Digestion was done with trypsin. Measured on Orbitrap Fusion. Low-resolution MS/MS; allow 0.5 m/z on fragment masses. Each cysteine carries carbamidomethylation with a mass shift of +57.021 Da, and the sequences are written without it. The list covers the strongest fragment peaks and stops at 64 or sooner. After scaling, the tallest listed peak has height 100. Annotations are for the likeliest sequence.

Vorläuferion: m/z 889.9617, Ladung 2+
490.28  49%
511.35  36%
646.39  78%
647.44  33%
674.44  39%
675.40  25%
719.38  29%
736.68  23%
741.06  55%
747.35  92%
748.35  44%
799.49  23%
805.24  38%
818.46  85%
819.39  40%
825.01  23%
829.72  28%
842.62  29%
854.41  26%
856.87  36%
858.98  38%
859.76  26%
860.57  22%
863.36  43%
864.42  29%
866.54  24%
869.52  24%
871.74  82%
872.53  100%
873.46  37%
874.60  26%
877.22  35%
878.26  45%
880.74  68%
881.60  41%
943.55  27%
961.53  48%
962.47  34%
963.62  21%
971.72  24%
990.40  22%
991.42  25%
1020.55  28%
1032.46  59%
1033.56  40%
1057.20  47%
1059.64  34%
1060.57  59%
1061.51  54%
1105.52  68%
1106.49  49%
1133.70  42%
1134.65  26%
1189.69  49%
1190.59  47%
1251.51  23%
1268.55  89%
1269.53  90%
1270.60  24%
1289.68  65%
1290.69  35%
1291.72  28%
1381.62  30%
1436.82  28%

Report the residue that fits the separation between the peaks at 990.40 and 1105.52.
Gap: 115.12 | Match: aspartate (D) | Residue mass: 115.03

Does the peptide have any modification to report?
No modifications to list.

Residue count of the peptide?
The peptide has 17 residues.

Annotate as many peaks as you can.
y4 at 490.28, b5 at 511.35, y6 at 646.39, y6 iso1 at 647.44, b6 at 674.44, y14++ at 741.06, y7 at 747.35, y7 iso1 at 748.35, y8 at 818.46, y8 iso1 at 819.39, precursor-H2O++ at 880.74, b9-H2O at 943.55, b9 at 961.53, b9 iso1 at 962.47, y10 at 990.40, b10 at 1032.46, b10 iso1 at 1033.56, y11 at 1105.52, y11 iso1 at 1106.49, b11 at 1133.70, b11 iso1 at 1134.65, y12-NH3 at 1251.51, y12 at 1268.55, b13 at 1289.68, b13 iso1 at 1290.69, y13 at 1381.62

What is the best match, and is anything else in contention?
GIQVLYDTAATGVDLDK
Posterior probability: 0.99
Could also be: none